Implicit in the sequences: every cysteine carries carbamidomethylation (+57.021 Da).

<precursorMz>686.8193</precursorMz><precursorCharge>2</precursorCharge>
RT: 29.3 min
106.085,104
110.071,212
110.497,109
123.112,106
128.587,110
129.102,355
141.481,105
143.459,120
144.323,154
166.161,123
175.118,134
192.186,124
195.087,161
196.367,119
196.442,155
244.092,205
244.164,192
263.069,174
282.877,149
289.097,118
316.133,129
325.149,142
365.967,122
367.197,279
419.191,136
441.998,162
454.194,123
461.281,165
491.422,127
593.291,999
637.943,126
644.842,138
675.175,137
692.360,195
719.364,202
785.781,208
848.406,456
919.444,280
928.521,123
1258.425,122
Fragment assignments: {"461.281": "y4", "719.364": "y6 +EE", "848.406": "y7 +E", "919.444": "y8 +A", "325.149": "b3 +[-17.0265]-QVN", "454.194": "b4 +E", "129.102": "y1-H2O"}
Peptide call: [-17.0265]-QVNEAEEEASRK
Probability correct: 90%
Could also be: nothing close
PTMs: cyclisation to pyroglutamate on the N-terminus; Theoretical neutral mass: 1371.6266 Da; Mass error: -1.9 ppm; Bonds covered: 5 of 11; Taxon: Sparus aurata

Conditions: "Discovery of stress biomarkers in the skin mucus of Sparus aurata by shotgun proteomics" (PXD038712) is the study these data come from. organism=Sparus aurata. Sample details: material: skin mucus; treatment: hypoxia. Digestion was done with trypsin. Instrument = Q Exactive.